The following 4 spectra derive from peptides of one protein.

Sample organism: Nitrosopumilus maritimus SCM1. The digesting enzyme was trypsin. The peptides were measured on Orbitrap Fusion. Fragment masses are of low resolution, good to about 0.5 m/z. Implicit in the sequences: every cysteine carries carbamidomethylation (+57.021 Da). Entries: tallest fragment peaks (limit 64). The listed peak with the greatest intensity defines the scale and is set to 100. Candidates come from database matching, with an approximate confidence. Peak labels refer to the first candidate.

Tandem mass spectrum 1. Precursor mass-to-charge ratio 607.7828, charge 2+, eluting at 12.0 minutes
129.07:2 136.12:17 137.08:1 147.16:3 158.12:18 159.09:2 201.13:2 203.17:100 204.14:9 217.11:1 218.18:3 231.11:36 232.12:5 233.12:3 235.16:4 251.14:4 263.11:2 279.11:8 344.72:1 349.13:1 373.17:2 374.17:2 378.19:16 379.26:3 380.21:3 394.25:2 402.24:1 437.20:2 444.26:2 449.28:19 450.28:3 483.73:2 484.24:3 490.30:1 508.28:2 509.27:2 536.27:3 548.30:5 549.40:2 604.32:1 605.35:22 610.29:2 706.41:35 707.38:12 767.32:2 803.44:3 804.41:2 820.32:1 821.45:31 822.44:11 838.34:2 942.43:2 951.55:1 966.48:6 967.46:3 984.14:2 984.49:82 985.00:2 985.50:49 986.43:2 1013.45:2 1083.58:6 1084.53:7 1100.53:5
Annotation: 147.16 [y1] | 218.18 [y2] | 378.19 [y3] | 449.28 [y4] | 548.30 [y5] | 605.35 [y6] | 706.41 [y7] | 821.45 [y8] | 984.49 [y9] | 1083.58 [y10] | 231.11 [b2] | 509.27 [b4] | 610.29 [b5] | 129.07 [y1-H2O] | 803.44 [y8-H2O] | 966.48 [y9-H2O] | 483.73 [y9-H2O 2+] | 203.17 [a2] | 136.12 [Imm-Y] | 379.26 [y3 isotope] | 450.28 [y4 isotope] | 549.40 [y5 isotope] | 707.38 [y7 isotope] | 822.44 [y8 isotope]
What it could be: {"MVYDTGVACAK": "99%"}

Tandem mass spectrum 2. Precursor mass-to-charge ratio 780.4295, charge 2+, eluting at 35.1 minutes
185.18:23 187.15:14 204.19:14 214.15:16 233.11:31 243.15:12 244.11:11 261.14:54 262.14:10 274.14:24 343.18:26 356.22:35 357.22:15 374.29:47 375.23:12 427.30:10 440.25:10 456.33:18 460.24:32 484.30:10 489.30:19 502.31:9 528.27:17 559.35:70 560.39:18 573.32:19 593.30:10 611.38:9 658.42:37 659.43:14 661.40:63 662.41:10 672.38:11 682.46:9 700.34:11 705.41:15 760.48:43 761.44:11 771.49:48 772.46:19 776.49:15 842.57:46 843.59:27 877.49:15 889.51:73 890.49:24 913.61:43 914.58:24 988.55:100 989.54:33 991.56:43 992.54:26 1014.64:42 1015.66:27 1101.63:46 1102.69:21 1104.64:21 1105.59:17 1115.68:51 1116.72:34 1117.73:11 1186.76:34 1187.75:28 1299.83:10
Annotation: 204.19 [y2] | 374.29 [y4] | 502.31 [y5] | 559.35 [y6] | 658.42 [y7] | 842.57 [y9] | 913.61 [y10] | 1014.64 [y11] | 1115.68 [y12] | 1186.76 [y13] | 1299.83 [y14] | 261.14 [b2] | 187.15 [y2-NH3] | 484.30 [y5-H2O] | 243.15 [b2-H2O] | 427.30 [b4-H2O] | 528.27 [b5-H2O] | 700.34 [b7-H2O] | 233.11 [a2] | 356.22 [b3-H2O or y4-H2O] | 375.23 [y4 isotope] | 560.39 [y6 isotope] | 659.43 [y7 isotope] | 843.59 [y9 isotope] | 914.58 [y10 isotope] | 1015.66 [y11 isotope] | 1116.72 [y12 isotope] | 1187.75 [y13 isotope]
What it could be: {"EMLATTAALVGQGLGK": "99%"}

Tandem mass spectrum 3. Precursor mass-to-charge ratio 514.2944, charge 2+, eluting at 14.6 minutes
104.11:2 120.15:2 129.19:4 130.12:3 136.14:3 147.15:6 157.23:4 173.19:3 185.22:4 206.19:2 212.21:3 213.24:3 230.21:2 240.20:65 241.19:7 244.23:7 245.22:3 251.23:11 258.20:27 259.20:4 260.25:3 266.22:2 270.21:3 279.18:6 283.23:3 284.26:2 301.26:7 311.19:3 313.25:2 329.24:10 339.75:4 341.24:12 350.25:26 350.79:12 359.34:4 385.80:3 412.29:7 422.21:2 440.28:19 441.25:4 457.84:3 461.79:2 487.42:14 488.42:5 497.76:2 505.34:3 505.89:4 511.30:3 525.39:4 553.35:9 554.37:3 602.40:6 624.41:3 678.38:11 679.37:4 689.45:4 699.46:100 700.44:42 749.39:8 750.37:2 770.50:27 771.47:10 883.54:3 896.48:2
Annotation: 147.15 [y1] | 260.25 [y2] | 359.34 [y3] | 487.42 [y5] | 244.23 [y5 2+] | 602.40 [y6] | 699.46 [y7] | 350.25 [y7 2+] | 770.50 [y8] | 385.80 [y8 2+] | 883.54 [y9] | 258.20 [b3] | 329.24 [b4] | 129.19 [y1-H2O] | 240.20 [b3-H2O] | 311.19 [b4-H2O] | 230.21 [a3] | 301.26 [a4] | 341.24 [y3-H2O or y7-H2O 2+] | 488.42 [y5 isotope] | 700.44 [y7 isotope] | 771.47 [y8 isotope]
What it could be: {"GSLAPDGAVIK": "99%"}

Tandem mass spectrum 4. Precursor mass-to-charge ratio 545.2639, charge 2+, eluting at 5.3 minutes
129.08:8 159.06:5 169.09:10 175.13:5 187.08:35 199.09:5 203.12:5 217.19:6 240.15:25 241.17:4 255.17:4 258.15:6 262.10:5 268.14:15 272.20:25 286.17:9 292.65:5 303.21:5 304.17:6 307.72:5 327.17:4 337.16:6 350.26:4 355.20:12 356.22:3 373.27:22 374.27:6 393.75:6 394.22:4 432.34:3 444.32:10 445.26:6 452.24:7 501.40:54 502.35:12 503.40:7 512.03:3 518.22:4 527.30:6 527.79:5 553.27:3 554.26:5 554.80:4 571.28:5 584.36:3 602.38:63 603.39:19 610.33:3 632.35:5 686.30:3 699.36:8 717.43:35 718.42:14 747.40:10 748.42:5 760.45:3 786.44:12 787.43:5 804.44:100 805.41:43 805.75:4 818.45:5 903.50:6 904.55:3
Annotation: 175.13 [y1] | 272.20 [y2] | 444.32 [y4] | 501.40 [y5] | 602.38 [y6] | 717.43 [y7] | 804.44 [y8] | 903.50 [y9] | 452.24 [y9 2+] | 187.08 [b2] | 286.17 [b3] | 818.45 [b9] | 255.17 [y2-NH3] | 584.36 [y6-H2O] | 786.44 [y8-H2O] | 169.09 [b2-H2O] | 268.14 [b3-H2O] | 355.20 [b4-H2O] | 571.28 [b6-H2O] | 159.06 [a2] | 258.15 [a3] | 373.27 [y3 or b4] | 502.35 [y5 isotope] | 603.39 [y6 isotope] | 718.42 [y7 isotope] | 805.41 [y8 isotope] | 904.55 [y9 isotope]
What it could be: {"EGVSDTGATPR": "99%"}

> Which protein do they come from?
Dihydroxy-acid dehydratase (ilvD, A9A271).

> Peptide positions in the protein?
EGVSDTGATPR (62-72), MVYDTGVACAK (230-240), GSLAPDGAVIK (383-393), EMLATTAALVGQGLGK (445-460).

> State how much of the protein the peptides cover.
A total of 49 of 558 residues (9%).